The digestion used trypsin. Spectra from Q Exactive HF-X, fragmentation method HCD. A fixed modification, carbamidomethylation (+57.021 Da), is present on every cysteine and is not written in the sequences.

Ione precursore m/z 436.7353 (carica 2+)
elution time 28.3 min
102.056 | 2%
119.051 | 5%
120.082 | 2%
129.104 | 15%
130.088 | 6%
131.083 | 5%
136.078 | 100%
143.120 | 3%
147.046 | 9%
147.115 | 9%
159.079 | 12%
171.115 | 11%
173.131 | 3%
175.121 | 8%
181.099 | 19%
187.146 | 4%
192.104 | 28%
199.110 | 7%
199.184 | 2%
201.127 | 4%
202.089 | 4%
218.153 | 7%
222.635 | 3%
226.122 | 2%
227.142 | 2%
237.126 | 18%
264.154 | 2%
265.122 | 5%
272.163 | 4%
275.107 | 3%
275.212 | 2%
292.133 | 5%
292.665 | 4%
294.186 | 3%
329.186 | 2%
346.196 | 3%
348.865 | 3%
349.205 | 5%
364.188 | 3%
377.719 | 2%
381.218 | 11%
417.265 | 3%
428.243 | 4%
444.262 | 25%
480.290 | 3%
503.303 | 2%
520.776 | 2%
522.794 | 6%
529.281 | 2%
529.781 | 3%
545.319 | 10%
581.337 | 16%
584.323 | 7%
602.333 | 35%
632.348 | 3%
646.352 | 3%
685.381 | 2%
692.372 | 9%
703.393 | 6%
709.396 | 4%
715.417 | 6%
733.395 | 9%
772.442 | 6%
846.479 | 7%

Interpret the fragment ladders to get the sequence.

The precursor m/z of 436.7353 at charge 2+ translates to a neutral mass of 871.456 Da.

y ions read from the C-terminal end; the starting point is water plus a proton (19.018):
y1 147.115: +128.097 = K
y2 218.153: +71.038 = A
y3 381.218: +163.065 = Y
y4 480.290: +99.072 = V
y5 581.337: +101.047 = T
y6 709.396: +128.059 = Q
Whole peptide (MH+) minus the last y ion: 163.07 = Y

The matching peptide is YQTVYAK; 871.444 Da is its calculated mass.

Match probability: 99%
Peak labels: y1 = 147.115, y2 = 218.153, y3 = 381.218, y4 = 480.290, y5 = 581.337, y6 = 709.396, b2 = 292.133, y1-H2O = 129.104, y1-NH3 = 130.088, y2-NH3 = 201.127, y3-NH3 = 364.188, y6-NH3 = 692.372, y6-H2O++ = 346.196, b2-NH3 = 275.107, imm. Y = 136.078
Further peaks fit a co-eluting peptide: TGLGTPATR [z=2] - b2 = 159.079, y1 = 175.121, b3 = 272.163, b4 = 329.186, y4 = 444.262, y6 = 602.333, y7 = 715.417, y8 = 772.442